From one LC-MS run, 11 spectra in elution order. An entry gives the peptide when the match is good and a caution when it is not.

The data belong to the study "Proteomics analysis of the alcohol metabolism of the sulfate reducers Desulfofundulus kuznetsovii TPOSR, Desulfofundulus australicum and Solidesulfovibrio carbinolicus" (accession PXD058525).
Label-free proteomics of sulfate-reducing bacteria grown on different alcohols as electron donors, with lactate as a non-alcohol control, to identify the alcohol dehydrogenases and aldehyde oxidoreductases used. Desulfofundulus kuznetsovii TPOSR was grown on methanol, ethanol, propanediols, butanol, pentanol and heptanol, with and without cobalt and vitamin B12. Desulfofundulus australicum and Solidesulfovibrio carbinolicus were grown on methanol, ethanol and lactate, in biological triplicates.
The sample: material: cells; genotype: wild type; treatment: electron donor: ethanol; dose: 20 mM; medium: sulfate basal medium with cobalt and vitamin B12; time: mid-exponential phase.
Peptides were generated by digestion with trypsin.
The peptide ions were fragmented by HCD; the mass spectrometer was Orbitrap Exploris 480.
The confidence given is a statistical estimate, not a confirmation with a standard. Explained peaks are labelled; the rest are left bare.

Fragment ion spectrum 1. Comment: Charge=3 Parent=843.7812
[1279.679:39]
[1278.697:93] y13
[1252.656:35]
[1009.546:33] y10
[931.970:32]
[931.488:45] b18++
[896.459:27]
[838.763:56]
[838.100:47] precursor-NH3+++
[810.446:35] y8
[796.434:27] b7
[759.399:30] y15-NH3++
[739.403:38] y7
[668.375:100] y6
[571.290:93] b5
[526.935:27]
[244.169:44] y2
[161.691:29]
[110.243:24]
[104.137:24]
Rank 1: VRGEEPKQAQQPTAAQAAPQQAPK
Probability: 0.90
Theoretical neutral mass: 2528.3095 Da; Bond coverage: 8 of 23

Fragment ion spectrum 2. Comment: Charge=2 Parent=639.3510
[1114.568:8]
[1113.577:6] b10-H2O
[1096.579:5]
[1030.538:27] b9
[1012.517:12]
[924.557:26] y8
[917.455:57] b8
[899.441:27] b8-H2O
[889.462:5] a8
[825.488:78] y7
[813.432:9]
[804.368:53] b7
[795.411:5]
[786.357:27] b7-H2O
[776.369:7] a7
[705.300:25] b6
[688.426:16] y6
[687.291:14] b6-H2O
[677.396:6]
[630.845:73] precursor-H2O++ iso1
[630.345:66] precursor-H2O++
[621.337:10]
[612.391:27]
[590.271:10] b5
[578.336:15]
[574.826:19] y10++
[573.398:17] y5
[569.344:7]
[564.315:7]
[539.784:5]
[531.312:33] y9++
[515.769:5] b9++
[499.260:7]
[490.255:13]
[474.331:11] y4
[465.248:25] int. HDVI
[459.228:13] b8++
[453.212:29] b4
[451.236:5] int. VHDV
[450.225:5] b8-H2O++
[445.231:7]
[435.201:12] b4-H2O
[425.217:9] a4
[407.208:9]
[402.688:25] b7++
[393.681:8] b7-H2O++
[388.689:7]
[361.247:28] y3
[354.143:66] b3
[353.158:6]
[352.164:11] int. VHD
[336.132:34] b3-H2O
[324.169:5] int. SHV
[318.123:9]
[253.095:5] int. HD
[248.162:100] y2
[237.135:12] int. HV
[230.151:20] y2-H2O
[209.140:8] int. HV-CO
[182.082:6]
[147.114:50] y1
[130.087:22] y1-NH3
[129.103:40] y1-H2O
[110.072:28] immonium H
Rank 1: ESHVHDVIITK
Probability: 0.99
Theoretical neutral mass: 1276.6776 Da; Bond coverage: 10 of 10

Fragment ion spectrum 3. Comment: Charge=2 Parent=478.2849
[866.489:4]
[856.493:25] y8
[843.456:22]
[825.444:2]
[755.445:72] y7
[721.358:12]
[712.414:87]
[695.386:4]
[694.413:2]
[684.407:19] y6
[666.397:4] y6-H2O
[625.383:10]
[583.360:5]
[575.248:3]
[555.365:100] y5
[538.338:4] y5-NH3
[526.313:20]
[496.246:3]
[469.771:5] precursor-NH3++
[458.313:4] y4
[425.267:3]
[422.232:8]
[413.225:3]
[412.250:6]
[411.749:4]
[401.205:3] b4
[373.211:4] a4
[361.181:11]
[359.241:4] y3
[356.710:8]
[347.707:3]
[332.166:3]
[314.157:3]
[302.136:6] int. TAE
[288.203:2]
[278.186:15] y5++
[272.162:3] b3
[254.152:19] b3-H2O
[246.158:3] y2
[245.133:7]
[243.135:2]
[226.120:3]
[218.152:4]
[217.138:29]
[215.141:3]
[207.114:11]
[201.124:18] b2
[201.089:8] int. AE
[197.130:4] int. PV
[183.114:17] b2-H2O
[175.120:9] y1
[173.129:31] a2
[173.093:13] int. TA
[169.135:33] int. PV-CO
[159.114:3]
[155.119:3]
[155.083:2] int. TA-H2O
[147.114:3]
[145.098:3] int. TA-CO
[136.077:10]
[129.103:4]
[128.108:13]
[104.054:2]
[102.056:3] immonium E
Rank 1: VTAEPVIAR
Probability: 0.99
Theoretical neutral mass: 954.5498 Da; Bond coverage: 8 of 8
Probably mixed in: LMSVTHIR (2+, m/z 478.77): 245.133 (b2), 288.203 (y2), 332.166 (b3), 425.267 (y3), 526.313 (y4), 625.383 (y5), 712.414 (y6), 843.456 (y7)

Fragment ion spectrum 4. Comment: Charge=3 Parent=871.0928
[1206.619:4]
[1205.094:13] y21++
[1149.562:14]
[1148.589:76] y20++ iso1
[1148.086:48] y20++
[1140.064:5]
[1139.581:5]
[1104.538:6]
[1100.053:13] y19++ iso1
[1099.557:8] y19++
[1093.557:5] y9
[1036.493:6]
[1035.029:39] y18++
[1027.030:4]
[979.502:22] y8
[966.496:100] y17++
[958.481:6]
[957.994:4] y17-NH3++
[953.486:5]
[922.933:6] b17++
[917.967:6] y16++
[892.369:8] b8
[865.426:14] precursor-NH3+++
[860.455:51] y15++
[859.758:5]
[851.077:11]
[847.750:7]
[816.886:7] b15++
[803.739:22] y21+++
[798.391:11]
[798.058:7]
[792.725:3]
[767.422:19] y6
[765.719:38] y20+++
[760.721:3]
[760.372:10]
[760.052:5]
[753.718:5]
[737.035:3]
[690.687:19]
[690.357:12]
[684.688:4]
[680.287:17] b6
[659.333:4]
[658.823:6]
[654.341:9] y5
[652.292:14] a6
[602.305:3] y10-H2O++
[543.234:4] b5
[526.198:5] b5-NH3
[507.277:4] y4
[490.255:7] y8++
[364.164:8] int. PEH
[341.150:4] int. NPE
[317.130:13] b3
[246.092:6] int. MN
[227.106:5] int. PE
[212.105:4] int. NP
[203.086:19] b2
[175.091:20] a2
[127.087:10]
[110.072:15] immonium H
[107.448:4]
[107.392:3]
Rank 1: AMNPEHPDLRGTAQNPDIFFQGR
Probability: 0.99
Theoretical neutral mass: 2610.2398 Da; Bond coverage: 12 of 22

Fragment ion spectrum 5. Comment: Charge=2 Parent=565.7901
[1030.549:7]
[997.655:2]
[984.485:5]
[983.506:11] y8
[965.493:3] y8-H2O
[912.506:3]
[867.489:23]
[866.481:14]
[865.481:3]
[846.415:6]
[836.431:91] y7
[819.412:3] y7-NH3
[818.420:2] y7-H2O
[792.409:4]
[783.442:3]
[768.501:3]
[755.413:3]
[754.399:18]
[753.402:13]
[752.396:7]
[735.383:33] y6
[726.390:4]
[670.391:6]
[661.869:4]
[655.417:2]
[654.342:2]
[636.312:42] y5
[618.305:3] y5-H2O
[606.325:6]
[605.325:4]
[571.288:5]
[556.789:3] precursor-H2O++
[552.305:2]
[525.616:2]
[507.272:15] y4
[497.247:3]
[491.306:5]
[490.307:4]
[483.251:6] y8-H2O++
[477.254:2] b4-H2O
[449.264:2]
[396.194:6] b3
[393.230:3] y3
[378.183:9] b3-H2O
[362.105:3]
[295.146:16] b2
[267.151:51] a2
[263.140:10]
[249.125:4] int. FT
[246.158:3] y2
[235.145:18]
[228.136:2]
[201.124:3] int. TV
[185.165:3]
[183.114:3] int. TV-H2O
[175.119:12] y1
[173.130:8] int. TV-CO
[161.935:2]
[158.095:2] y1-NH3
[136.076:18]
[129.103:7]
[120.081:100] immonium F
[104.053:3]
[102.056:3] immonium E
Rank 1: FFTVENFAR
Probability: 0.99
Theoretical neutral mass: 1129.5556 Da; Bond coverage: 8 of 8

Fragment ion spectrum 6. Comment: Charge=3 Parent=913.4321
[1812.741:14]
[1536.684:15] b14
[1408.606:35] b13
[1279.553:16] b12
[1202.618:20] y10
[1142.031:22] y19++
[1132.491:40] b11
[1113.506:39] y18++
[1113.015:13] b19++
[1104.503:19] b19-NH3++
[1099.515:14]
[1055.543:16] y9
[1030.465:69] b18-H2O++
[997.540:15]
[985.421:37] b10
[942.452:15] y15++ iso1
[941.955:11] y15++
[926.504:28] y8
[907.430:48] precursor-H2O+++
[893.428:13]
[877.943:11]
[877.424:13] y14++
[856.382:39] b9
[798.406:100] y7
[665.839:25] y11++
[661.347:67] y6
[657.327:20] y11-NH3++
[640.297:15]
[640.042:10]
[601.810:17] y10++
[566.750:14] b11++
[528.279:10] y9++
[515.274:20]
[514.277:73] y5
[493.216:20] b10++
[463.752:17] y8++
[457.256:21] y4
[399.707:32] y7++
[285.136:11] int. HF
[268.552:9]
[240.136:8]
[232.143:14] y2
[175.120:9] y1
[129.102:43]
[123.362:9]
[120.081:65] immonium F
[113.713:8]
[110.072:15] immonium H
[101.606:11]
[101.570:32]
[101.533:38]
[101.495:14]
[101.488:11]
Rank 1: RGGQGGPMDEFFEQFEKHFGPQGR
Probability: 0.99
Theoretical neutral mass: 2737.2456 Da; Bond coverage: 16 of 23

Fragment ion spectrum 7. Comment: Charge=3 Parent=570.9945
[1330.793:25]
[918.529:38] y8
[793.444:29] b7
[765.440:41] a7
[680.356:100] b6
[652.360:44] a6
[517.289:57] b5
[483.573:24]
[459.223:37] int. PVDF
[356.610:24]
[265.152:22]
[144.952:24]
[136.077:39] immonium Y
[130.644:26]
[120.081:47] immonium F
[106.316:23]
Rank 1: RGVGFYLPVDFIISK
Probability: 0.60
Alternative assignments: something unlisted, 0.40

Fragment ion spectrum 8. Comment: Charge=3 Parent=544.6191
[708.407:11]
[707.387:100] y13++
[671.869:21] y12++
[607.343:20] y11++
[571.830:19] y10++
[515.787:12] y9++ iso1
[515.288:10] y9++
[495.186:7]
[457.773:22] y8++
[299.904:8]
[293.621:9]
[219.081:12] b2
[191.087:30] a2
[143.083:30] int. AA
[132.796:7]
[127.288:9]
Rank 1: SMAEALDAALAAWRR
Probability: 0.90
Theoretical neutral mass: 1630.8250 Da; Bond coverage: 6 of 14

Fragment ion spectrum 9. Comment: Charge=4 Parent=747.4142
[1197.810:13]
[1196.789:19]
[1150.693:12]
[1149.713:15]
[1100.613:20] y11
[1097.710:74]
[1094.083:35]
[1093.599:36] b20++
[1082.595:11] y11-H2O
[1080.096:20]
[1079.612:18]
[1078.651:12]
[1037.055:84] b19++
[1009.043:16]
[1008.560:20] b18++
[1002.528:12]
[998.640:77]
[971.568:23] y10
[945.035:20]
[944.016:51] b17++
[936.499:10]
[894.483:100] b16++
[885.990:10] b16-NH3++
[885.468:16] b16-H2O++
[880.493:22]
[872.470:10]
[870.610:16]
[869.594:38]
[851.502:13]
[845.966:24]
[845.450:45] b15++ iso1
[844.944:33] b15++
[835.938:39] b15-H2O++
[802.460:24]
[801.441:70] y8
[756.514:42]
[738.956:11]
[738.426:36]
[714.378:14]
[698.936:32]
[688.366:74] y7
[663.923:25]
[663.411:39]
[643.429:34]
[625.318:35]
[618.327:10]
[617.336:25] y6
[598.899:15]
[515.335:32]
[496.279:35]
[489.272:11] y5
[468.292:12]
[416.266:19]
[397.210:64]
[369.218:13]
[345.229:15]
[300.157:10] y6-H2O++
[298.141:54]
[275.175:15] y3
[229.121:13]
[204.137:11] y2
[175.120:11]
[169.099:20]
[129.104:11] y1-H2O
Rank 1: GLRADFIPERFVAESVVEGLLAQDVAGK
Probability: 0.90
Theoretical neutral mass: 2985.5924 Da; Bond coverage: 11 of 27

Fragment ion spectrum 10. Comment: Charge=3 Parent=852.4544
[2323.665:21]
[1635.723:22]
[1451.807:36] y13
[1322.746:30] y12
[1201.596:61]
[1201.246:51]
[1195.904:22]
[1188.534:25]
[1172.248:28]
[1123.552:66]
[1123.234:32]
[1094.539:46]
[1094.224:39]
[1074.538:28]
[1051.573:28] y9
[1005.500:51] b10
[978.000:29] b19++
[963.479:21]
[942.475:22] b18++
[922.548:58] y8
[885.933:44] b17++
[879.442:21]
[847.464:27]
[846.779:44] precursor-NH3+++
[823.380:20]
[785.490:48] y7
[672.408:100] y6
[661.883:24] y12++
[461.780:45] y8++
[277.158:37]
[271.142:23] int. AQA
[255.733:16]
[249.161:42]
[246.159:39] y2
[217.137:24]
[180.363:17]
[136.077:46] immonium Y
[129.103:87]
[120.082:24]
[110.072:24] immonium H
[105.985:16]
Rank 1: KYGGPTAQAMVESALEHIALLEAR
Probability: 0.90
Theoretical neutral mass: 2554.3214 Da; Bond coverage: 9 of 23

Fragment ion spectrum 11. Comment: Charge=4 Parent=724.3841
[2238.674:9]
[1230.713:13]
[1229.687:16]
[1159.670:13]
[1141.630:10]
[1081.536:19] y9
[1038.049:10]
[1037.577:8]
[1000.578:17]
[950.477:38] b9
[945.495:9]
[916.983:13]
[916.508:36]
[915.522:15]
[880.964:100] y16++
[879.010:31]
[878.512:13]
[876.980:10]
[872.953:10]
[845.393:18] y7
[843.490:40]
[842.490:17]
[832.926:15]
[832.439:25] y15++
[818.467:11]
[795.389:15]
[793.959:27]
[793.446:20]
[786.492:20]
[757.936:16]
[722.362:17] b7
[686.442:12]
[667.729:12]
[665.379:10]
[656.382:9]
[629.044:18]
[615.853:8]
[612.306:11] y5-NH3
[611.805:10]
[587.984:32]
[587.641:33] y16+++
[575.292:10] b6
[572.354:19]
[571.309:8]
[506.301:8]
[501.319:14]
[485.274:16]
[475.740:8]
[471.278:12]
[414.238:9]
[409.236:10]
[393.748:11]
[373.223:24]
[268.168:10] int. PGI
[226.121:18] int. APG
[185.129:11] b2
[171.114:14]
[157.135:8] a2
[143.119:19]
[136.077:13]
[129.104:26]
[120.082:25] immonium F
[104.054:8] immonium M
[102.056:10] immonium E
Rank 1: LADFGAFVEIAPGIEGLIHVSEMSHVR
Probability: 0.90
Theoretical neutral mass: 2893.4796 Da; Bond coverage: 8 of 26
Probably mixed in: GIDKAVASVVAELETLAKPTR (3+, m/z 723.42): 171.114 (b2), 373.223 (y3), 414.238 (b4), 485.274 (b5), 501.319 (y4), 572.354 (y5), 786.492 (y7)